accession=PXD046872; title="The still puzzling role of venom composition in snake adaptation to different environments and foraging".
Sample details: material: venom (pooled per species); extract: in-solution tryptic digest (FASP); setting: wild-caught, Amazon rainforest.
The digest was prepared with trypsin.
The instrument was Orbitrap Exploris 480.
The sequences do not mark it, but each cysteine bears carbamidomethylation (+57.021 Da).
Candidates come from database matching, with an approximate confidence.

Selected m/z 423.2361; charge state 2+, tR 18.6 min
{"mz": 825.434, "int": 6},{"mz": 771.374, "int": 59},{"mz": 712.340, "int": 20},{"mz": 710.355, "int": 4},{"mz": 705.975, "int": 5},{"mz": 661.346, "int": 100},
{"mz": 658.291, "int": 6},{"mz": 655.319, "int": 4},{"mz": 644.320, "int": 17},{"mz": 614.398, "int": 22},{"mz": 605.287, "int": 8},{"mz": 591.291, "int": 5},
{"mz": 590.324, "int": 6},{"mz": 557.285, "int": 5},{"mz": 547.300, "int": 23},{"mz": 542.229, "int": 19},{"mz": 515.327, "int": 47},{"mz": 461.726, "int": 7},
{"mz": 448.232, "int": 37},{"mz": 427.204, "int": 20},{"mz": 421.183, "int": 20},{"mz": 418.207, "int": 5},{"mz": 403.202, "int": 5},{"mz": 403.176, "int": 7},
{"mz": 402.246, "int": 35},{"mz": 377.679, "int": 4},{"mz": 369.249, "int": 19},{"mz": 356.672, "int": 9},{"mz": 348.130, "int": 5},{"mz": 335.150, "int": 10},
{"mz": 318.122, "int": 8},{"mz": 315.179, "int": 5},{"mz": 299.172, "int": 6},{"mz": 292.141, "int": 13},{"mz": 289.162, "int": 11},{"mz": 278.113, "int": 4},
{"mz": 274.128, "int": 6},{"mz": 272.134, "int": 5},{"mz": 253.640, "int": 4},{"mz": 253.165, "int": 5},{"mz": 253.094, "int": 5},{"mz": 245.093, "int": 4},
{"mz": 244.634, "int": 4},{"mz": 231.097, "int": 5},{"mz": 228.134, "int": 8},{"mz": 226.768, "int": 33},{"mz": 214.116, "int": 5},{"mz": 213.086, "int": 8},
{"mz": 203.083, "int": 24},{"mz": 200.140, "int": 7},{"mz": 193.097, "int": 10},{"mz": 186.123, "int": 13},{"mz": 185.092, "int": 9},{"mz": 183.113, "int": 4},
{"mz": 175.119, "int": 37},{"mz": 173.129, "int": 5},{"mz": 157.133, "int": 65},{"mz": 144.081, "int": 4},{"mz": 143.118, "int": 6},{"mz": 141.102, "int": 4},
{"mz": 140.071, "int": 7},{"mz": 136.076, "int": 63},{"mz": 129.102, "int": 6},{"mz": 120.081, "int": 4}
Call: ALNVICR
Est. probability: 99%
PTMs: only the fixed ones | Molecular formula: C35H64N12O10S | Calculated monoisotopic mass: 844.4589 Da | Precursor error: -1.5 ppm | Share of listed intensity explained: 32% | Backbone bonds with an ion: 5 of 6 | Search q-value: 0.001 | Stretches of unproven order: A1-L2
Fragment annotation:
- a2, 157.133
- y1, 175.119
- b3, 299.172
- y2-NH3, 318.122
- y2, 335.150
- y3, 448.232
- y4, 547.300
- y5-NH3, 644.320
- y5, 661.346